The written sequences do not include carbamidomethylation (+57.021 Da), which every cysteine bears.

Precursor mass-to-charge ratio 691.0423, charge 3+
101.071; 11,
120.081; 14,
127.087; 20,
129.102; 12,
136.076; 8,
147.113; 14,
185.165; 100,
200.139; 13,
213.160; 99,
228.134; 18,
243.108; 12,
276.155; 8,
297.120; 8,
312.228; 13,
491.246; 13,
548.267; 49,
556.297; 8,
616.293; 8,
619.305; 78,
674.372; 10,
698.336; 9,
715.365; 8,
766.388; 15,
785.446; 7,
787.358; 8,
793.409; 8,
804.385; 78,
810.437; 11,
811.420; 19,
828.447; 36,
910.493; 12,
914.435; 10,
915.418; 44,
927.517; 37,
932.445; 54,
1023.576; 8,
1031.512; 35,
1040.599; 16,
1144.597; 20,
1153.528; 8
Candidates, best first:
1. VLVEDTK[+43.0058]VLVQNAAGSQEK	secure
Modifications: carbamylation on K7
Molecular formula: C88H151N25O32
Monoisotopic mass: 2070.0957 Da
Precursor mass error: +4.5 ppm
Explained intensity: 87%
Bond coverage: 13 of 18
Protein: Talin-1 (TLN1, Q9Y490)
Position in protein: 2025-2043
Protein's organism: Homo sapiens
Fragment annotation: 185.165 [a2], 213.160 [b2], 804.385 [y8], 619.305 [y6], 932.445 [y9], 548.267 [y5], 915.418 [y9-NH3], 927.517 [b8], 828.447 [b7], 1031.512 [y10], 1144.597 [y11], 811.420 [b7-NH3], 228.134 [VQ internal], 1040.599 [b9], 147.113 [y1], 491.246 [y4], 312.228 [b3], 200.139 [VQ-CO internal], 129.102 [y1-H2O], 910.493 [b8-NH3], 243.108 [QN internal], 101.071 [imm. Q], 810.437 [b7-H2O], 914.435 [y9-H2O], 276.155 [y2], 1023.576 [b9-NH3], 556.297 [b5], 787.358 [y8-NH3]

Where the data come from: The analysed material came from Homo sapiens. Conditions of this sample: clinical group: histologically normal; time: adult; material: platelets; extract: SDS-PAGE gel protein fractionation; method: gel fractionation, LTQ Orbitrap Velos; fraction: 37. Protease: trypsin. Fragmentation | HCD.